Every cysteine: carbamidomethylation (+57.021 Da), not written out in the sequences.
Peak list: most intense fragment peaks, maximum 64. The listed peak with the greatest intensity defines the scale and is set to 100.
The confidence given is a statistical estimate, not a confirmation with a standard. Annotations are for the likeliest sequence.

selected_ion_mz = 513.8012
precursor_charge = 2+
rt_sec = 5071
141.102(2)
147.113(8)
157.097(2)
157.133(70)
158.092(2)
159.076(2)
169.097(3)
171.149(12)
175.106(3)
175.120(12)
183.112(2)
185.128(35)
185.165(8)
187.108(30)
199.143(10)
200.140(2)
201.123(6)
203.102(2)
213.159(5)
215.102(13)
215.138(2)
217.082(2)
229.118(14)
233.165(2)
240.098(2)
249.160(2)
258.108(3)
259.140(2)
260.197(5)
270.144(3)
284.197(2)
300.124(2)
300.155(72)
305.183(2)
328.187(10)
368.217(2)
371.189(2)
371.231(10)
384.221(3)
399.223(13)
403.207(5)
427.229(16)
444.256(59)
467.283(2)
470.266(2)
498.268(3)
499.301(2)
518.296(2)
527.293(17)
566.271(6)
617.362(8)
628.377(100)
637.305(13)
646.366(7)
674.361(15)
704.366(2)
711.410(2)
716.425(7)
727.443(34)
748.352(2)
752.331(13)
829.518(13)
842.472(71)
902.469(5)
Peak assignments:
  175.120 y1 +R
  444.256 y4 +PAT
  628.377 y6 +LA
  727.443 y7 +V
  842.472 y8 +D
  185.128 b2 +AL
  300.155 b3 +D
  399.223 b4 +V
  158.092 y1-17
  259.140 y2-17
  427.229 y4-17
  498.268 y5-17
  157.133 a2
  371.231 a4
  141.102 int. AP-28
  169.097 int. AP
  185.165 int. VL-28
  187.108 int. DV-28
  201.123 int. LD-28
  213.159 int. VL
  215.102 int. DV
  229.118 int. LD
  270.144 int. PAT
  284.197 int. VLA
  328.187 int. LDV
Proposed peptide: ALDVLAPATR
Reliability: 0.99
Modifications: none; Error: +0.9 ppm; Source protein: Endonuclease MutS2 (mutS2, A0A1Z3NA11); Protein positions: 502-511; Species: Bdellovibrio bacteriovorus; Precursor neutral mass: 1025.588 Da; Order not fixed by the main ion series: A1-L2, L5-A6, P7-T9
Further peaks fit a co-eluting peptide: VVLVVNVASK, 2+, precursor 514.33. Ions: y1 147.113, b2 199.143, y3 305.183, y5 518.296, y6 617.362, y7 716.425, y8 829.518

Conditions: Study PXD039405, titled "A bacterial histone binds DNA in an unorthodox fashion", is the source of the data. Sample details: organism: Bdellovibrio bacteriovorus; material: cells; extract: whole cell extract; method: Q Exactive, HCD, 120 min gradient. Digestion of the proteins employed trypsin. Peptide fragmentation: HCD.